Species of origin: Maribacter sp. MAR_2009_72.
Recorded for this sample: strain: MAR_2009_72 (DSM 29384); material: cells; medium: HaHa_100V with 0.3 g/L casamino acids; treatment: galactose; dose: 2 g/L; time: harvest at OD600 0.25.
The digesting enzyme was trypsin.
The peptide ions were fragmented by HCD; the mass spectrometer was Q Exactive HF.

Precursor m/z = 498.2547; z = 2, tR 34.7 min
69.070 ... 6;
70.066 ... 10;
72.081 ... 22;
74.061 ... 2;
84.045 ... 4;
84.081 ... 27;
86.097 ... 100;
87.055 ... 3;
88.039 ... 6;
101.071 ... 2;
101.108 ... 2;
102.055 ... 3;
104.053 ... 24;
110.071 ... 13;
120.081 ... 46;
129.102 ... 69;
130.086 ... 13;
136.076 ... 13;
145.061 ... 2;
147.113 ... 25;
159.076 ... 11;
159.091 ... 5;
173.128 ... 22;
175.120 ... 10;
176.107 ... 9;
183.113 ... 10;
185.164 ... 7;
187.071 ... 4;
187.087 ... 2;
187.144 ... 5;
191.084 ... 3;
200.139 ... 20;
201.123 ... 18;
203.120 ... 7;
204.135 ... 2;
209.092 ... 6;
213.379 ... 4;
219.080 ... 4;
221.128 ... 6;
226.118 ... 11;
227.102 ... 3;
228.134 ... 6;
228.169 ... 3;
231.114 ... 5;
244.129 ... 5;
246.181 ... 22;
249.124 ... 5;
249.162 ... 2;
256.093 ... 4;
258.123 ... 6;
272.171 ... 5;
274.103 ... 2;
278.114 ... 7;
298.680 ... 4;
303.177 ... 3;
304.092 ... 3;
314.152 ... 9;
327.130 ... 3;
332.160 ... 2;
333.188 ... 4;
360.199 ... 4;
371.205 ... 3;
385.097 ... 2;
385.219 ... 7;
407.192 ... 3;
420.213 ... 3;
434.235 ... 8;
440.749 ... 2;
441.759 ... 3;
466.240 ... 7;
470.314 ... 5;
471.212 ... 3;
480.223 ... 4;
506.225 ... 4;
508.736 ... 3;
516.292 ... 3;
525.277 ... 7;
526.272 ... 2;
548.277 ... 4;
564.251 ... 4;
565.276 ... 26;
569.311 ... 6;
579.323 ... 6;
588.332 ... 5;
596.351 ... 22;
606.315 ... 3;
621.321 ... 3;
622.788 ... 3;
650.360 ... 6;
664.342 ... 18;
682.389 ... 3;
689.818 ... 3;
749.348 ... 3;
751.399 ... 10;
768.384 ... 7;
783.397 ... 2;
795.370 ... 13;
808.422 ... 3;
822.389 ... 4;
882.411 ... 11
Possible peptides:
1. ISMVMTGTR: confident, 99%
Mods: none | Chemical formula: C40H74N12O13S2 | Measured neutral mass: 994.495 Da | Order not fixed by the main ion series: G7-T8
Assignments:
175.120: y1
333.188: y3
434.235: y4
565.276: y5
664.342: y6
795.370: y7
882.411: y8
201.123: b2
332.160: b3
183.113: b2-H2O
314.152: b3-H2O
173.128: a2
72.081: imm(V)
74.061: imm(T)
86.097: imm(L/I)
104.053: imm(M)